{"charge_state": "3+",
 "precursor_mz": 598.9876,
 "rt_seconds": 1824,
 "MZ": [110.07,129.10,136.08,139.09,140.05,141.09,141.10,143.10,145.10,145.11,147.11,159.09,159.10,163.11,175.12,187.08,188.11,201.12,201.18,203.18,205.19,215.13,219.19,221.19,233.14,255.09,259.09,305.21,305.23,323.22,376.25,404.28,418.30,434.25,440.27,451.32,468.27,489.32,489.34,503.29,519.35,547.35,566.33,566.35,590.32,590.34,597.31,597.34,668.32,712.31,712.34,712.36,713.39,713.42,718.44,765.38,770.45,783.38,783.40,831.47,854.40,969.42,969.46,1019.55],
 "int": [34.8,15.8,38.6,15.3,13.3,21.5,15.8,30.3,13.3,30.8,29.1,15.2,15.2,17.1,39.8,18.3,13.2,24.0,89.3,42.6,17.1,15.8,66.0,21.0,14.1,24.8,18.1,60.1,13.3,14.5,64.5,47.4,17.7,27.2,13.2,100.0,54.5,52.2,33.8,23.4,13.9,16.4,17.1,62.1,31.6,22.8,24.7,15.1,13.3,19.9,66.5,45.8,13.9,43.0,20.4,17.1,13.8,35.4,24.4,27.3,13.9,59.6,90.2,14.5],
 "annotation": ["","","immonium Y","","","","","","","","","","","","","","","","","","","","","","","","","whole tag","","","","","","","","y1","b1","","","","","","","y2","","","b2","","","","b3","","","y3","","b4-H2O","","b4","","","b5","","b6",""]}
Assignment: [+304.2054]-YEDAADLFDK[+304.2054]
Certainty: very high
Modified residues: an iTRAQ 8-plex tag on the N-terminus and an iTRAQ 8-plex tag on K10; Elemental formula: C67[13C]14H123N17[15N]2O26; Bond coverage: 9 of 9; From protein: Alpha-soluble NSF attachment protein (Ahy_A10g050041, A0A445B8H1); Protein positions: 29-38; Species: Arachis hypogaea; Observed mass: 1793.941 Da; Residues whose order the peaks leave open: none

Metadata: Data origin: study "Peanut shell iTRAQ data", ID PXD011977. Biological source: Arachis hypogaea. Sample conditions: run type: fraction series; material: shell; extract: high-pH reversed-phase peptide fraction; itraq channels: mixed treatment conditions. The proteins were cleaved with trypsin. Spectrometer: TripleTOF 5600.